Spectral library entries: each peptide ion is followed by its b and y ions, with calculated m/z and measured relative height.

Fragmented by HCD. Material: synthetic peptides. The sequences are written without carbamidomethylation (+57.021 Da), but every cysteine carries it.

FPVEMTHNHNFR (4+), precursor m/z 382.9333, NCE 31
175.119/28% (y1)
245.128/8% (b2)
275.469/1% (y6(3+))
287.148/5% (y4(2+))
309.151/3% (y7(3+))
322.187/20% (y2)
344.170/6% (y5(2+))
412.699/39% (y6(2+))
428.868/1% (y10(3+))
436.230/31% (y3)
461.219/5% (y11(3+))
463.223/28% (y7(2+))
473.239/100% (b4)
528.743/21% (y8(2+))
573.289/38% (y4)
593.265/31% (y9(2+))
604.269/1% (b10(2+))
642.799/19% (y10(2+))
687.332/57% (y5)
824.391/18% (y6)
925.439/12% (y7)
1056.479/4% (y8)

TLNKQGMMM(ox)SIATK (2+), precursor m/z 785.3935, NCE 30
147.113/57% (y1)
215.139/60% (b2)
248.160/56% (y2)
319.198/58% (y3)
329.182/15% (b3)
519.314/16% (y5)
585.336/42% (b5)
621.306/49% (y11(2+))
678.328/100% (y12(2+))
985.452/99% (y9)
1113.510/72% (y10)
1241.605/37% (y11)
1355.648/16% (y12)

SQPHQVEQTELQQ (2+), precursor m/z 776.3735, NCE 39
147.076/100% (y1)
216.098/78% (b2)
275.135/24% (y2)
313.151/9% (b3)
339.172/5% (b6(2+))
388.219/4% (y3)
403.693/5% (b7(2+))
450.210/45% (b4)
467.723/5% (b8(2+))
518.246/4% (b9(2+))
578.268/68% (b5)
582.768/1% (b10(2+))
677.337/49% (b6)
806.379/38% (b7)
934.438/21% (b8)
1035.485/8% (b9)
1164.528/18% (b10)
1277.612/4% (b11)

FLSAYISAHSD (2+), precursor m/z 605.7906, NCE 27
134.045/20% (y1)
221.077/6% (y2)
261.160/47% (b2)
348.192/12% (b3)
358.136/14% (y3)
396.680/6% (y7(2+))
429.173/4% (y4)
516.205/27% (y5)
532.256/4% (y10(2+))
582.292/6% (b5)
629.289/26% (y6)
792.352/31% (y7)
863.389/19% (y8)
950.421/100% (y9)

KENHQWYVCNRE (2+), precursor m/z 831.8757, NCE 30
148.060/1% (y1)
258.145/3% (b2)
304.162/6% (y2)
372.188/12% (b3)
418.204/13% (y3)
493.728/1% (b7(2+))
509.247/53% (b4)
577.756/1% (y8(2+))
578.235/46% (y4)
623.277/1% (b9(2+))
637.305/37% (b5)
646.285/29% (y9(2+))
677.304/47% (y5)
680.299/1% (b10(2+))
703.307/43% (y10(2+))
758.349/16% (b11(2+))
767.828/40% (y11(2+))
840.367/78% (y6)
986.448/11% (b7)
1026.446/100% (y7)
1085.516/12% (b8)
1154.505/63% (y8)
1245.547/2% (b9)
1291.564/15% (y9)
1405.607/4% (y10)

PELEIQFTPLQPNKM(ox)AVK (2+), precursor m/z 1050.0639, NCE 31
147.113/3% (y1)
227.103/53% (b2)
246.181/3% (y2)
317.218/4% (y3)
340.187/59% (b3)
464.254/4% (y4)
469.229/100% (b4)
582.313/38% (b5)
710.372/31% (b6)
803.444/49% (y7)
815.953/3% (y14(2+))
857.440/17% (b7)
931.503/9% (y8)
937.016/4% (y16(2+))
958.488/15% (b8)
1055.541/4% (b9)
1141.640/60% (y10)
1168.625/3% (b10)
1242.688/22% (y11)
1296.683/4% (b11)
1389.756/16% (y12)
1517.814/8% (y13)
1630.899/3% (y14)

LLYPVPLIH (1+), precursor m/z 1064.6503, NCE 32
156.077/37% (y1)
227.175/13% (b2)
269.161/22% (y2)
390.239/7% (b3)
479.298/100% (y4)
675.419/24% (y6)
683.413/8% (b6)
796.497/6% (b7)
838.482/9% (y7)
909.581/7% (b8)

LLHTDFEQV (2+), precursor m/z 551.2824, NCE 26
118.086/26% (y1)
227.175/2% (b2)
246.145/18% (y2)
364.192/3% (b6(2+))
364.234/10% (b3)
428.714/40% (b7(2+))
465.282/6% (b4)
492.743/25% (b8(2+))
580.309/22% (b5)
727.377/60% (b6)
856.420/100% (b7)
984.479/49% (b8)

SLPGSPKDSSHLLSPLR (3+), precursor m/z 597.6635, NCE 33
175.119/14% (y1)
201.123/15% (b2)
288.203/2% (y2)
298.176/1% (b3)
355.198/1% (b4)
385.256/15% (y3)
418.261/9% (y7(2+))
472.288/43% (y4)
505.293/8% (y9(2+))
547.267/3% (b11(2+))
562.807/6% (y10(2+))
585.372/76% (y5)
603.809/6% (b12(2+))
626.854/10% (y11(2+))
675.380/69% (y12(2+))
698.456/37% (y6)
703.867/2% (b14(2+))
718.896/22% (y13(2+))
747.407/32% (y14(2+))
752.394/1% (b15(2+))
782.404/2% (b8)
795.934/100% (y15(2+))
835.515/9% (y7)
922.547/5% (y8)
956.468/2% (b10)
1009.579/13% (y9)
1124.606/16% (y10)
1206.611/2% (b12)
1252.701/3% (y11)
1349.754/5% (y12)